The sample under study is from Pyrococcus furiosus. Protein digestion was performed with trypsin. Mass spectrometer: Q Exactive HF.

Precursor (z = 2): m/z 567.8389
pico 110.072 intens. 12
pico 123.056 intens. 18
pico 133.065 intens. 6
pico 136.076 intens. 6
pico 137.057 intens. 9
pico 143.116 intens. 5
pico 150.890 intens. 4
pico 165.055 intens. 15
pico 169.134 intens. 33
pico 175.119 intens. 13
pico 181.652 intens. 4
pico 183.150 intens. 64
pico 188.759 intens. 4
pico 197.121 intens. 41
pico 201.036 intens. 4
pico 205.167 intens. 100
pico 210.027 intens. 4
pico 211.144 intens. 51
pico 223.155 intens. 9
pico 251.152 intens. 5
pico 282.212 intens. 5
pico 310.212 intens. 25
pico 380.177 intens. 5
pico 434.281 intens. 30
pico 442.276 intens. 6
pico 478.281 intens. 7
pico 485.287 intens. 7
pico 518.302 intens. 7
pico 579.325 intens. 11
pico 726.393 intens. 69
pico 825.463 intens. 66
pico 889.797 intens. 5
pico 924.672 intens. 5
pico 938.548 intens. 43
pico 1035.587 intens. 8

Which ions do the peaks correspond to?
175.12 y1
478.28 y4
579.33 y5
726.39 y6
825.46 y7
938.55 y8
1035.59 y9
518.30 y9++
310.21 b3
169.13 a2

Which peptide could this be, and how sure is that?
VPIVFTGFVR (confident)

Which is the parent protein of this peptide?
Isopentenyl-diphosphate delta-isomerase (fni, Q8U2H9), residues 344 to 353 (not unique: other genes encoding it, 1).

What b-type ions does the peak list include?
b3.

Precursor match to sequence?
Using the theoretical m/z of 567.8371, one obtains an error of +3.1 ppm.

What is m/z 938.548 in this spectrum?
Identity of m/z 938.548: y8 - the last 8 residues (IVFTGFVR), charge 1+.